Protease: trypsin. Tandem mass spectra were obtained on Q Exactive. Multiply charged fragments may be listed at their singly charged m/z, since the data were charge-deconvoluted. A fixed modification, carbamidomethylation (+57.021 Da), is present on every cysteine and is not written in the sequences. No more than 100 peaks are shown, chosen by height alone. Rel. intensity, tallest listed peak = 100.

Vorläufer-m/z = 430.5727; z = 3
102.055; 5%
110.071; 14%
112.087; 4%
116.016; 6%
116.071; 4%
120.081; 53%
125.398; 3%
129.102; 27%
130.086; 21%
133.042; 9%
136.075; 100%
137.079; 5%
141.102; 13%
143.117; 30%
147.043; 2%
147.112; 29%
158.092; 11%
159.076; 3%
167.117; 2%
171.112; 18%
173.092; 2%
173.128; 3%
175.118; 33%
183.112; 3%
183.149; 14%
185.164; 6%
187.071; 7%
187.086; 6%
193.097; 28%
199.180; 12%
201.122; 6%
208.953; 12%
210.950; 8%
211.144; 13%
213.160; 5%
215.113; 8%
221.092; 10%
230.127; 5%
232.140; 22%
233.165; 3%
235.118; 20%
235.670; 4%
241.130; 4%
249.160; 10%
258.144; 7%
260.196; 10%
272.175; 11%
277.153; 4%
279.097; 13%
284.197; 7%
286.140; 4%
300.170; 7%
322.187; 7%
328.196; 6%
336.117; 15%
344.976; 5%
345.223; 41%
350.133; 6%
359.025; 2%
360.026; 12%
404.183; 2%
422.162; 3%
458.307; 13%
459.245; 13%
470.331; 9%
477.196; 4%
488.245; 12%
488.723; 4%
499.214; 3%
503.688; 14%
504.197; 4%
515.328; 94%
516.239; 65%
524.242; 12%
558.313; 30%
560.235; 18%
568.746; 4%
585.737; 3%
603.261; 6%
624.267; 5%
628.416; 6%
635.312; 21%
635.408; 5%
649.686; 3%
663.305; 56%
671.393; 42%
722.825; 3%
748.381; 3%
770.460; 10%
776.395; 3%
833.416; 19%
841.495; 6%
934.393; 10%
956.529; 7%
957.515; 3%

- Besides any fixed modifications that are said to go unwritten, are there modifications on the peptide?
  None.

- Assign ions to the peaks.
  175.118 (y1); 322.187 (y2); 459.245 (y3); 230.127 (y3^2); 558.313 (y4); 671.393 (y5); 770.460 (y6); 841.495 (y7); 956.529 (y8); 171.112 (b2); 158.092 (y1-NH3); 143.117 (a2); 284.197 (internal-AVI); 286.140 (internal-DAV); 336.117 (internal-GYD); 350.133 (internal-YDA); 110.071 (Imm-H); 112.087 (Imm-R-NH3); 120.081 (Imm-F); 136.075 (Imm-Y); 137.079 (Imm-Y+i)

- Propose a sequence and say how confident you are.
  LGYDAVIVHFR
Probability correct: 99%